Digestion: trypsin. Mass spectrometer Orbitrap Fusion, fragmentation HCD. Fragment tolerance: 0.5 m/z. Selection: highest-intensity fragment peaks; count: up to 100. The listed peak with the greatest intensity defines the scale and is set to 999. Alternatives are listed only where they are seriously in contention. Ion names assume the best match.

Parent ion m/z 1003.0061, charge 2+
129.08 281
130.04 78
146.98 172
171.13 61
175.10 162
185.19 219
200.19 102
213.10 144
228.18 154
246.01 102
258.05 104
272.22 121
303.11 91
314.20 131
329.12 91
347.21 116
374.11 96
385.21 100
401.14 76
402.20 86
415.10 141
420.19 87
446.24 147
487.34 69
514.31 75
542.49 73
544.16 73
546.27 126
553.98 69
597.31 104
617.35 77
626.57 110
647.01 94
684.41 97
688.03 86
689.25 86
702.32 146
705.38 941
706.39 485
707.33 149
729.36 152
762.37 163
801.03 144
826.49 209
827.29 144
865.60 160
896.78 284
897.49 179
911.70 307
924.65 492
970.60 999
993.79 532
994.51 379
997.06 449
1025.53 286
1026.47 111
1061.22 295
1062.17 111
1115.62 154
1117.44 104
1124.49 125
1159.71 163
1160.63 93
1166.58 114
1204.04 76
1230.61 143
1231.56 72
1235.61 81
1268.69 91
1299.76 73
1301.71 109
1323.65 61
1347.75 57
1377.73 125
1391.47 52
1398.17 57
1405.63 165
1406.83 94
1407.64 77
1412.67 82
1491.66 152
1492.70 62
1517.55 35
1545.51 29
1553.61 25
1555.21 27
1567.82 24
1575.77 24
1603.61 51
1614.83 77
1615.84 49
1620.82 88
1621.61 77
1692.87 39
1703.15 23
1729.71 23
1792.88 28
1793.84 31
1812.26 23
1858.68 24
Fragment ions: 146.98 is y1, 347.21 is y3, 546.27 is y5, 702.32 is y6, 1115.62 is y10, 1230.61 is y11, 1377.73 is y12, 1491.66 is y13, 1620.82 is y14, 1792.88 is y16, 896.78 is y16++, 213.10 is b2, 314.20 is b3, 385.21 is b4, 514.31 is b5, 1729.71 is b16, 865.60 is b16++, 1858.68 is b17, 129.08 is y1-H2O, 258.05 is y2-H2O, 329.12 is y3-H2O, 684.41 is y6-H2O, 1603.61 is y14-NH3, 185.19 is a2, 993.79 is parent-H2O++, 1231.56 is y11 13C, 1492.70 is y13 13C, 1793.84 is y16 13C
Plausible peptides: {"LVTAENFDENAVRAQAEK": 0.99}
Molecular formula: C85H137N25O31
Explained intensity: 26%
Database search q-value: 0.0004
Observed mass: 2003.998 Da
Stretches of unproven order: L1-V2, E9-V12, A14-Q15